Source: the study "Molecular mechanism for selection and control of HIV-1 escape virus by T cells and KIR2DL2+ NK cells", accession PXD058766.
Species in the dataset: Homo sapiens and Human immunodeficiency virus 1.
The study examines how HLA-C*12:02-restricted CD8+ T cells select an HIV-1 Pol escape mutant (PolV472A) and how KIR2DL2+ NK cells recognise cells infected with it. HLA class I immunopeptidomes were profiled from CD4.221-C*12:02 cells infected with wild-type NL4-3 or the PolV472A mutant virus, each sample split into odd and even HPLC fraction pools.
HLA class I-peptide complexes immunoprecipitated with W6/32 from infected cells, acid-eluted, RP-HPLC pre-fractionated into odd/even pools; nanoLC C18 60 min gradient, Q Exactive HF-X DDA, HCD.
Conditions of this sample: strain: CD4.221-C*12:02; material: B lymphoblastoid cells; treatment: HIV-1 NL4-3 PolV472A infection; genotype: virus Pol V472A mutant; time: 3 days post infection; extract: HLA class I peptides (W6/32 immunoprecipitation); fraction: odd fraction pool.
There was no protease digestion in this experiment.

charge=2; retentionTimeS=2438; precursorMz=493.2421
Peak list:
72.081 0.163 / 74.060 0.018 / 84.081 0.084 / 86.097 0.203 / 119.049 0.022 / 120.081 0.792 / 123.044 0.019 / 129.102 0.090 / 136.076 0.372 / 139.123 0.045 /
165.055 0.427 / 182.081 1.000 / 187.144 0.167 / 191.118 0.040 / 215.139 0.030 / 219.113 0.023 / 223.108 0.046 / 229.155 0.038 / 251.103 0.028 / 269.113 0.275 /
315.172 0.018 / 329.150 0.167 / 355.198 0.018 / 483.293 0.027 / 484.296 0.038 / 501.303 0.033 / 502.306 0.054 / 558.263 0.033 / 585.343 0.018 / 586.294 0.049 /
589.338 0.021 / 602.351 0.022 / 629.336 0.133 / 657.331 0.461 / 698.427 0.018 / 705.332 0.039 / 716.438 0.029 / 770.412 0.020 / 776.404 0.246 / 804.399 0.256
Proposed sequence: VARDGSAFY
Estimated confidence: 0.90
Modifications: none
Molecular formula: C44H64N12O14
Explained intensity: 66%
Bonds covered: 3 of 8
Protein: Tectonin beta-propeller repeat-containing protein 1 (TECPR1, Q7Z6L1)
Location: 1003-1011
Species: Homo sapiens
Fragment annotation: 72.081 -> V immonium, 120.081 -> F immonium, 136.076 -> Y immonium, 182.081 -> y1, 191.118 -> int AF-CO, 219.113 -> int AF, 329.150 -> y2, 586.294 -> b6, 629.336 -> a7, 657.331 -> b7, 776.404 -> a8, 804.399 -> b8